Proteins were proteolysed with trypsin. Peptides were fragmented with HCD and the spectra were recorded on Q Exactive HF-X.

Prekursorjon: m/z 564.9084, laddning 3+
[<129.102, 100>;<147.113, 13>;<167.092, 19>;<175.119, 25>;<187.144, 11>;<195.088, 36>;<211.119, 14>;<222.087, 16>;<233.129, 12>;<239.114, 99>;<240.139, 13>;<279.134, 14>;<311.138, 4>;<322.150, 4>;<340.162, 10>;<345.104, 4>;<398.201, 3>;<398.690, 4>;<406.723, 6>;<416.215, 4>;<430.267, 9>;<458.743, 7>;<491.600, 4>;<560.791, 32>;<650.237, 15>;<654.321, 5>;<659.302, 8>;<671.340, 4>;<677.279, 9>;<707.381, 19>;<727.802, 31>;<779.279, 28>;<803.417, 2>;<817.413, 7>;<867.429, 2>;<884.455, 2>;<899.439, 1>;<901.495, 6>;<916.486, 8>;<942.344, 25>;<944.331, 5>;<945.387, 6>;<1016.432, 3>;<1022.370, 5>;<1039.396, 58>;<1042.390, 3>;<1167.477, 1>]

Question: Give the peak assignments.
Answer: [(175.119, "y_1"), (650.237, "y_6"), (779.279, "y_7"), (942.344, "y_8"), (1039.396, "y_9"), (677.279, "y_12++"), (727.802, "y_13++"), (239.114, "b_2"), (340.162, "b_3"), (654.321, "b_6"), (1022.370, "y_9-NH3"), (322.150, "b_3-H2O"), (211.119, "a_2"), (416.215, "internal TGEK")]

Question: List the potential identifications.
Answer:
- THTGEKPYECPDCGR, probability 99%

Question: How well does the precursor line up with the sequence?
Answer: The computed m/z is 564.9083; the error is therefore +0.1 ppm.

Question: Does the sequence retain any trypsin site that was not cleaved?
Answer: No, none.